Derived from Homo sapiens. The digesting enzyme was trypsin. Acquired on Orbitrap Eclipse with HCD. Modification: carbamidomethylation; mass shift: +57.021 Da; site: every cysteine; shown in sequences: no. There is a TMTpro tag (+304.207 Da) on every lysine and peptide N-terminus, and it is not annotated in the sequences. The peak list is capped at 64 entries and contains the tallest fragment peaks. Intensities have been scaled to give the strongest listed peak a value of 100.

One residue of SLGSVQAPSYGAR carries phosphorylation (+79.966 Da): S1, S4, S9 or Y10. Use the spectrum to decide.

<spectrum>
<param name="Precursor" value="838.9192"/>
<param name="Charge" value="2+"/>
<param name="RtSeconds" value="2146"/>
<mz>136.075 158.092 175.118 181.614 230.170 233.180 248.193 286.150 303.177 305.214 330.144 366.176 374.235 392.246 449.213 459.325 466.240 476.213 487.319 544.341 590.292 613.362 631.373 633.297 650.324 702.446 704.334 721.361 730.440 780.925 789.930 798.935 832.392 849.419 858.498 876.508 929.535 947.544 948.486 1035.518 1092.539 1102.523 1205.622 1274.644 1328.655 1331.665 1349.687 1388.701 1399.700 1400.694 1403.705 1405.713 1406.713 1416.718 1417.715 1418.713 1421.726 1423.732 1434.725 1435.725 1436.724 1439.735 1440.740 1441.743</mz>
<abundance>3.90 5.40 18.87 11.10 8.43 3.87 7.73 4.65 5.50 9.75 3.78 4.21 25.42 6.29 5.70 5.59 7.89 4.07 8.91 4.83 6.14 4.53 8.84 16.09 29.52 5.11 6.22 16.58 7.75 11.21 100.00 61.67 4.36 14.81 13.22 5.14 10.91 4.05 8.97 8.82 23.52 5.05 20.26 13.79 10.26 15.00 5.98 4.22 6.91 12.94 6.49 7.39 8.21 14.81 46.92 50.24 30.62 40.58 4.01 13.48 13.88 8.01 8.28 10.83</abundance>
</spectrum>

A modification at S1 accounts for y10 at 1035.518, y11 at 1092.539 and y12 at 1205.622, whereas one at S4 does not. y6 at 650.324, y11 at 1092.539 and y12 at 1205.622 can be matched with the modification on S1, but not with it on S9. y6 at 650.324, y11 at 1092.539 and y12 at 1205.622: consistent with S1, not with Y10. The location is S1: S(ph)LGSVQAPSYGAR.

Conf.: confident
Matched peaks:
789.930 → parent-H3PO4^2+
650.324 → y6
1092.539 → y11
1205.622 → y12
175.118 → y1
721.361 → y7
633.297 → y6-NH3
849.419 → y8
858.498 → b6-H3PO4
929.535 → b7-H3PO4
305.214 → tag ion
948.486 → y9
487.319 → b2-H3PO4
631.373 → b4-H3PO4
1035.518 → y10
466.240 → y4
730.440 → b5-H3PO4
704.334 → y7-NH3
449.213 → y4-NH3
303.177 → y3
158.092 → y1-NH3
544.341 → b3-H3PO4
286.150 → y3-NH3
832.392 → y8-NH3
476.213 → int(PSYGA)
136.075 → imm Y